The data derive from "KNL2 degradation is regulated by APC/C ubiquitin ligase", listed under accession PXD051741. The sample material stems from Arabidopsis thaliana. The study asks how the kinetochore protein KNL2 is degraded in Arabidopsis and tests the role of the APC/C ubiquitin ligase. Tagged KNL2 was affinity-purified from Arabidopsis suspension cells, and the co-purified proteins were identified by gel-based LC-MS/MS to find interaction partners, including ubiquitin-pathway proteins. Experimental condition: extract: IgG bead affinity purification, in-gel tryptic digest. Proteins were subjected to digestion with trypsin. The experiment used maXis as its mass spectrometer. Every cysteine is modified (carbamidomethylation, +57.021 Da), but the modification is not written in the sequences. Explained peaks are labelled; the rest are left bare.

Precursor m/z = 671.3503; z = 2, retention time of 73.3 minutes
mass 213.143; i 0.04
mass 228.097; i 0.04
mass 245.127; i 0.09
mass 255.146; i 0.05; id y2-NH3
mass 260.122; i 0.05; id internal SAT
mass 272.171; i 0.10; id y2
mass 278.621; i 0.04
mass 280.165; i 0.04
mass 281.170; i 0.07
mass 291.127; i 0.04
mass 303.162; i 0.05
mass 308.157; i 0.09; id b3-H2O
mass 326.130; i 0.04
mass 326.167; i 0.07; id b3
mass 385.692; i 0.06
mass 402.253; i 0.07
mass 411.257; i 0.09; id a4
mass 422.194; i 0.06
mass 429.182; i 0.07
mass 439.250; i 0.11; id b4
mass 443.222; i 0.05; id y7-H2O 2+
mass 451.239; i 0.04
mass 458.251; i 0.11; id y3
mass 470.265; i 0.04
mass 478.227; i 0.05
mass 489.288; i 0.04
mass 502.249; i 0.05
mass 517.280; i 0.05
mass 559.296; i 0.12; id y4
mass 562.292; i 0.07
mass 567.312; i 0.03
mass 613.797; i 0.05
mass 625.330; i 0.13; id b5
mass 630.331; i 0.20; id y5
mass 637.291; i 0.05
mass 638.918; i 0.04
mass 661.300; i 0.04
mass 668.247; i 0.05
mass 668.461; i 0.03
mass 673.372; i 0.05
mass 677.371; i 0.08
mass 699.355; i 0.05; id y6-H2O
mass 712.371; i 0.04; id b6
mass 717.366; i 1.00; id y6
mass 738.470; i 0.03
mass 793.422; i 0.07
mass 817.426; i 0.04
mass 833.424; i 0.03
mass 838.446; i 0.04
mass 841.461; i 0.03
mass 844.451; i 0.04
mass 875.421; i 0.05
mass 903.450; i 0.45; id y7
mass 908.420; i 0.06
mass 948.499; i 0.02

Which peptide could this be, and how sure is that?
(-17.03)-QTLLWSATWPR
Match confidence: almost certain

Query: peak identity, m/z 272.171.
m/z: 272.171 | Ion: y2 | Description: the last 2 residues (PR), charge 1+